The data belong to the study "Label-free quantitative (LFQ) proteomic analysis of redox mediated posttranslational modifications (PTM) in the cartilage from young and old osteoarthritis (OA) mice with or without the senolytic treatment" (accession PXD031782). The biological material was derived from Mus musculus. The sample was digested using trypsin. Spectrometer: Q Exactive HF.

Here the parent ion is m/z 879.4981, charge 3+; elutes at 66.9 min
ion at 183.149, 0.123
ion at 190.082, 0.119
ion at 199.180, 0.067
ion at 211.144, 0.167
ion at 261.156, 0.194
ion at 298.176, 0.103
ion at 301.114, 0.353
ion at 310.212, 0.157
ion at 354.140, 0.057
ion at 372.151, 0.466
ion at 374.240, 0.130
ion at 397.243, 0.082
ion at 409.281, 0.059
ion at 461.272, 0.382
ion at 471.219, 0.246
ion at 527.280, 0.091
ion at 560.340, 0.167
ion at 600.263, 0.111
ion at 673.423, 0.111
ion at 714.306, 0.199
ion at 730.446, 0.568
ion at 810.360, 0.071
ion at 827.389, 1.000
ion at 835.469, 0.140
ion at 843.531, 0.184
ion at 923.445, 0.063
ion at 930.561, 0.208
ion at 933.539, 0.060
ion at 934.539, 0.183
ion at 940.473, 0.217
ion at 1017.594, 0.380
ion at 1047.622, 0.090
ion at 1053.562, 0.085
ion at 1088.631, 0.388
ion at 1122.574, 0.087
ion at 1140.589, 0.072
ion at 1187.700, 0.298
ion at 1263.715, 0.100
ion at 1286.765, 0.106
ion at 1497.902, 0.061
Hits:
- [+57.0215]-DQAVENILLSPLVVASSLGLVSLGGK, 55%
- D[+57.0215]QAVENILLSPLVVASSLGLVSLGGK, 10%
Positional isomers that this scan does not fully resolve.
Fragment annotation under the best match: 827.389 -> b7 | 730.446 -> y8 | 372.151 -> b3 | 1088.631 -> y12 | 461.272 -> y5 | 1017.594 -> y11 | 301.114 -> b2 | 1187.700 -> y13 | 471.219 -> b4 | 940.473 -> b8 | 930.561 -> y10 | 714.306 -> b6 | 261.156 -> y3 | 843.531 -> y9 | 560.340 -> y6 | 211.144 -> internal PL | 310.212 -> internal PLV | 374.240 -> y4 | 183.149 -> internal PL-CO | 600.263 -> b5 | 673.423 -> y7 | 1286.765 -> y14 | 298.176 -> internal LSP | 1122.574 -> b10-H2O | 1053.562 -> b9 | 397.243 -> internal SPLV | 1140.589 -> b10 | 810.360 -> b7-NH3 | 923.445 -> b8-NH3 | 409.281 -> internal PLVV | 354.140 -> b3-H2O